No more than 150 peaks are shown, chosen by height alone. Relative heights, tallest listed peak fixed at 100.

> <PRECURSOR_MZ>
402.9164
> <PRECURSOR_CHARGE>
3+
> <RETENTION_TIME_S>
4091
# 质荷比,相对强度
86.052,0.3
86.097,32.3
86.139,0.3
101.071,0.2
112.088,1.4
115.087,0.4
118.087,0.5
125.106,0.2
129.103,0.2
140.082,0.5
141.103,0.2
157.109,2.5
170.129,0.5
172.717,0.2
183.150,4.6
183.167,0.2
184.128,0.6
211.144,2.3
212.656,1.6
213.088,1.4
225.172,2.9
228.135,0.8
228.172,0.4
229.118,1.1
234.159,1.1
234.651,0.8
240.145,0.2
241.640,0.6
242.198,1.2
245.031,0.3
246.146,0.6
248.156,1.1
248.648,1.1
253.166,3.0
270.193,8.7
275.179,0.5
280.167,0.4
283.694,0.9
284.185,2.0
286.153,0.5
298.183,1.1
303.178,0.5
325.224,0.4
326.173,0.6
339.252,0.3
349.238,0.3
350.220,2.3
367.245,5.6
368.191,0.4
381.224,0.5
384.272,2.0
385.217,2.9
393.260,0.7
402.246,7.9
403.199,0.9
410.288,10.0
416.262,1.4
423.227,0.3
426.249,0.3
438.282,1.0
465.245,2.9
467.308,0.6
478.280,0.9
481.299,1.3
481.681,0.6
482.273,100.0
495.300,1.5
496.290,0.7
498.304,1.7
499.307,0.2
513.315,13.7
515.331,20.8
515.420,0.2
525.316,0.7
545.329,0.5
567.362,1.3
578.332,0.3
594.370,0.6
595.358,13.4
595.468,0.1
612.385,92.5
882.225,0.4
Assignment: RLPDIPLRQV
Probability: 99%
PTMs: none
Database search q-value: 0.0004
Protein: Integrator complex subunit 8 (INTS8, Q75QN2)
Location: 649-658
Taxon: Homo sapiens
Measured neutral mass: 1205.727 Da
Stretches of unproven order: R1-L2, L7-R8
Peak assignments: 86.097 = immonium L/I; 101.071 = immonium Q; 112.088 = immonium R-17; 118.087 = y1; 183.150 = LP-28 internal; 184.128 = b3^2; 211.144 = LP internal; 213.088 = PD internal; 228.135 = y2-18; 229.118 = y2-17; 241.640 = b4^2; 242.198 = a2; 246.146 = y2; 253.166 = b2-17; 270.193 = b2; 298.183 = b5^2; 326.173 = LPD internal; 339.252 = a3; 349.238 = b3-18; 350.220 = b3-17; 367.245 = b3; 385.217 = y3-17; 423.227 = PDIP internal; 465.245 = b4-17; 481.299 = b8^2; 482.273 = b4; 498.304 = y4-17; 499.307 = y4-17 M+1; 515.331 = y4; 545.329 = b9^2; 567.362 = a5; 578.332 = b5-17; 595.358 = b5; 612.385 = y5

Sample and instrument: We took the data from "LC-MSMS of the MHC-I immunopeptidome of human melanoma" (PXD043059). In terms of species, the sample is from Homo sapiens. Recorded for this sample: extract: MHC class I immunoprecipitated peptides. No protease digestion was performed before the peptides were measured. For these measurements the instrument was orbitrap.